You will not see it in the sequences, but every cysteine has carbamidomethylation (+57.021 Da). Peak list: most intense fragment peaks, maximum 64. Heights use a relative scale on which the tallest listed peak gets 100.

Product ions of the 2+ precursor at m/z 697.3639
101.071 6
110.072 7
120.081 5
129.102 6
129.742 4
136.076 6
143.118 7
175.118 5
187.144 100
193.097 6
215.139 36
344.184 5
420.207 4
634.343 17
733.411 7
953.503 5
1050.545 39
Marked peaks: 129.102 is y1-H2O, 136.076 is immonium Y, 187.144 is a2, 215.139 is b2, 344.184 is b3, 420.207 is y4, 634.343 is y6, 733.411 is y7, 953.503 is y9, 1050.545 is y10
Peptide: TIEPGYVTIGTDK
Confidence: 99%
Chemical formula: C62H100N14O22
Calculated monoisotopic mass: 1392.7137 Da
Precursor mass error: -0.3 ppm
Cleavages seen: 6 of 12
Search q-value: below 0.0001
Stretches of unproven order: T1-I2, G5-Y6, T8-I9, G10-K13

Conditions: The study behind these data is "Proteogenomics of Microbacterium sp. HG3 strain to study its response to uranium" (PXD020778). The material is from Microbacterium sp. The sample: strain: HG3. For digestion, trypsin was used. Tandem mass spectra were obtained on Q Exactive HF.